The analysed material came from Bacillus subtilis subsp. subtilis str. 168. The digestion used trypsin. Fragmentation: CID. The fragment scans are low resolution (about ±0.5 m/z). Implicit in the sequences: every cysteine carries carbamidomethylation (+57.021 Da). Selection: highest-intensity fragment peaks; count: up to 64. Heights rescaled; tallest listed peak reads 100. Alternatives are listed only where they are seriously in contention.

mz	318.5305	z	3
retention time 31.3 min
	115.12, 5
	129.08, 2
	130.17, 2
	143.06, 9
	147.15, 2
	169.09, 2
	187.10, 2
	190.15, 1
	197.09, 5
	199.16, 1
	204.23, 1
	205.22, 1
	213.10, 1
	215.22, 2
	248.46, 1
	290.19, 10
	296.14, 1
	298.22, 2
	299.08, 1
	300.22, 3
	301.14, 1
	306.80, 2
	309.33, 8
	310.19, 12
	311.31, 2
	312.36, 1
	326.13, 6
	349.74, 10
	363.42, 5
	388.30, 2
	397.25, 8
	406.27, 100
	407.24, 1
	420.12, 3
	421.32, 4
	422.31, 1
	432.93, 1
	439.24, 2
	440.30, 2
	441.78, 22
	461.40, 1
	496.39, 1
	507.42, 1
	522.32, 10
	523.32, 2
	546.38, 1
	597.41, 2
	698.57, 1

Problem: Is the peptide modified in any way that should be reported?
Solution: No, nothing to report.

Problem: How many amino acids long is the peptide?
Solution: Length: 9 residues.

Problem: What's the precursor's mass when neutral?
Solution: 952.570 Da, the result of (m/z minus 1.00728) times 3.

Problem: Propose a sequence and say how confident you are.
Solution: AAITTVLHK
Posterior probability: 99%
Also possible: nothing close

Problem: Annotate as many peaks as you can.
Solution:
115.12: a2
129.08: y1-H2O
143.06: b2
147.15: y1
290.19: y5-H2O^2+
349.74: y6^2+
397.25: y3
406.27: y7^2+
441.78: y8^2+
597.41: y5